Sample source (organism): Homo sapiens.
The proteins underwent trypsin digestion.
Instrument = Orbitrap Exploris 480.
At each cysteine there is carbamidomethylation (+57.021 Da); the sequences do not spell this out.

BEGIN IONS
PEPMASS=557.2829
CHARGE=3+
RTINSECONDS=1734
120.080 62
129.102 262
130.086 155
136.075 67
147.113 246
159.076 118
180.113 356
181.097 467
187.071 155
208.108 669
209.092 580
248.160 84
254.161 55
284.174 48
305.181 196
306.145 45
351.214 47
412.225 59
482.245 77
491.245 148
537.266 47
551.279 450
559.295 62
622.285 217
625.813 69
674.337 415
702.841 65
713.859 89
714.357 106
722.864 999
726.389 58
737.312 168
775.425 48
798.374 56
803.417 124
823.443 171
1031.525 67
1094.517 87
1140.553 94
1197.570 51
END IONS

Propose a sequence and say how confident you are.
QPPPRPFLDMGEGTK
ID confidence: 99%
Lower-ranked matches: -

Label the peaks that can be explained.
y13++ = 722.864; b2-H2O = 208.108; b2-NH3 = 209.092; precursor-H2O+++ = 551.279; y12++ = 674.337; y1-H2O = 129.102; y1 = 147.113; y6 = 622.285; y3 = 305.181; y7 = 737.312; y1-NH3 = 130.086; internal GE = 187.071; y5 = 491.245; b7-NH3 = 803.417; internal GT = 159.076; y13-NH3++ = 714.357; y13-H2O++ = 713.859; y10 = 1094.517; y2 = 248.160; y13+++ = 482.245; y11++ = 625.813; b9-NH3 = 1031.525; b13-H2O++ = 702.841; imm(F) = 120.080; b5-NH3 = 559.295; internal PRPFLD = 726.389; internal PR = 254.161; internal PPR = 351.214; b3-NH3 = 306.145